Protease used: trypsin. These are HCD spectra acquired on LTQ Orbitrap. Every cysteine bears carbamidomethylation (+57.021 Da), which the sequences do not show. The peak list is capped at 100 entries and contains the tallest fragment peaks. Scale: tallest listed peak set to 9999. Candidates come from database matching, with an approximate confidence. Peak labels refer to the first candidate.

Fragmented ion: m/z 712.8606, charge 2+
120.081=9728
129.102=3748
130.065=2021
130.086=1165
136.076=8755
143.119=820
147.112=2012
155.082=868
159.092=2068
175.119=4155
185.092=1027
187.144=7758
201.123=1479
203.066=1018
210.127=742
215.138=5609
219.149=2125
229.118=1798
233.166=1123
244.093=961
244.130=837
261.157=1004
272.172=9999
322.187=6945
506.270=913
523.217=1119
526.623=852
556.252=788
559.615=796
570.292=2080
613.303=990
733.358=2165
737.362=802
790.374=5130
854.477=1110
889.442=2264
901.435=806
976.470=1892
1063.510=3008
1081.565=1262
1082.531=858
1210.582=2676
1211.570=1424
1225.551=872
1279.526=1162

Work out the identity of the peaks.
{"120.08": "F immonium", "129.10": "y1-18", "130.09": "y1-17", "147.11": "y1", "155.08": "int GP", "187.14": "a2", "215.14": "b2", "233.17": "int LF-28", "244.13": "int SVG", "261.16": "int LF", "523.22": "y4", "733.36": "y6", "790.37": "y7", "889.44": "y8", "976.47": "y9", "1063.51": "y10", "1210.58": "y11"}

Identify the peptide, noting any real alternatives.
1) TLFSSVGPLESCK - very strong

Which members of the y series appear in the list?
y1, y4, y6, y7, y8, y9, y10 and y11.